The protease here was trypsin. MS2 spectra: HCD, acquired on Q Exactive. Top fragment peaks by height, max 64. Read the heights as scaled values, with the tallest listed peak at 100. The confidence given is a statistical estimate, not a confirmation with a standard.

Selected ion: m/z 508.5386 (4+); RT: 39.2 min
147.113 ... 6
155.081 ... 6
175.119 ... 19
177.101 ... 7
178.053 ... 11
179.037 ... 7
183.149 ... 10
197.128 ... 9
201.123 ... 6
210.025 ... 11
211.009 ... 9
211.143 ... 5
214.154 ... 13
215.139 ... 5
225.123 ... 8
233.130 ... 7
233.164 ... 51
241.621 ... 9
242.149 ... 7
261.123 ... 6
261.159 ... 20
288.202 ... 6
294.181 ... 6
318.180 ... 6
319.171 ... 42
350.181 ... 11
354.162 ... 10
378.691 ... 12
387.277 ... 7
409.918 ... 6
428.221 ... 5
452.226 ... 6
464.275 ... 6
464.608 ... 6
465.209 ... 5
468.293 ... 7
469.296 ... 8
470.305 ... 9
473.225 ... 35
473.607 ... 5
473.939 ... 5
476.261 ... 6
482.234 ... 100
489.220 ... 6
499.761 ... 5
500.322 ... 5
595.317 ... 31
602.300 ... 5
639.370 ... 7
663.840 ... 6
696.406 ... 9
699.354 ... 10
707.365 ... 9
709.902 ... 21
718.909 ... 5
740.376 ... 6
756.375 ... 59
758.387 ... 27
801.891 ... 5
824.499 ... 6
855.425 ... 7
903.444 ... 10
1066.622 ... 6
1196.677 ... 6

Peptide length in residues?
17 amino acid residues.

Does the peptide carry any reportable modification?
No modification to report.

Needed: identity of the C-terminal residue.
R = arginine.

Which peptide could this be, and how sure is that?
QIELEKPKPIPYIYGSR
Probability: 99%
Could also be: -

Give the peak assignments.
175.119: y1+, 183.149: int. PI-CO, 211.143: int. PI, 214.154: a2+, 225.123: b2-NH3+, 233.130: int. PY-CO, 241.621: y4++, 242.149: b2+, 261.123: int. PY, 319.171: y3+, 354.162: b3-NH3+, 428.221: y7++, 465.209: y4-NH3+, 473.607: y12+++, 473.939: y12+++ isotope, 482.234: y4+, 595.317: y5+, 696.406: int. PKPIPY, 709.902: y12++, 718.909: b12++, 740.376: y6-H2O+, 758.387: y6+, 855.425: y7+

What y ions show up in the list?
y1, y3, y4, y5, y6, y7 and y12.